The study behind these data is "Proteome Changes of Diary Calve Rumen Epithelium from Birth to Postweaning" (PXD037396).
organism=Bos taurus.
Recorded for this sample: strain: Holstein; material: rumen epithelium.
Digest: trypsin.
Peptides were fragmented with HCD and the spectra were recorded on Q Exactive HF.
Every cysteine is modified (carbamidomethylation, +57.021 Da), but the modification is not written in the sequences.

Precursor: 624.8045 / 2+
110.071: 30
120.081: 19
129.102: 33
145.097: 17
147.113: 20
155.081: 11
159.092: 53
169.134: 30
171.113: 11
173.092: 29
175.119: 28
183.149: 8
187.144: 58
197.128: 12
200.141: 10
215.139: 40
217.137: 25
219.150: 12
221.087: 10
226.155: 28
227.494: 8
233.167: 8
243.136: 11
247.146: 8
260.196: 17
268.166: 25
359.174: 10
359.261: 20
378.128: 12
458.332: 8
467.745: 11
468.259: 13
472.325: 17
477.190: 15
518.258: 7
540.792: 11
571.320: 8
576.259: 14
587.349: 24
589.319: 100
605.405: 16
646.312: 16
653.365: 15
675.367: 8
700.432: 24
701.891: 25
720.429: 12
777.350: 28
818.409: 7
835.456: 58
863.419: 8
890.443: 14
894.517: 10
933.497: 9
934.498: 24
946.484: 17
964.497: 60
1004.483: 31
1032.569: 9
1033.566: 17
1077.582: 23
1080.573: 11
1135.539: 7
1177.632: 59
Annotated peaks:
1004.483 → y8
175.119 → y1
777.350 → y6
217.137 → a2
646.312 → y5
890.443 → y7
359.174 → b3
1135.539 → y9
518.258 → y4
Rank 1: LMNLMQDVER [high, 90%]
Modified residues: none
Chemical formula: C51H89N15O17S2
Calculated mass: 1247.6002 Da
Backbone bonds with an ion: 7 of 9
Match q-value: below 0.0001
Organism: Bos taurus
Order taken from the database: D7-E9
Likely interfering peptide: LGWDPKPGEGHLDALLR [z=3] - b2 171.113, y4 472.325, y5 587.349, y6 700.432, y8 894.517, y10 1080.573, y11 1177.632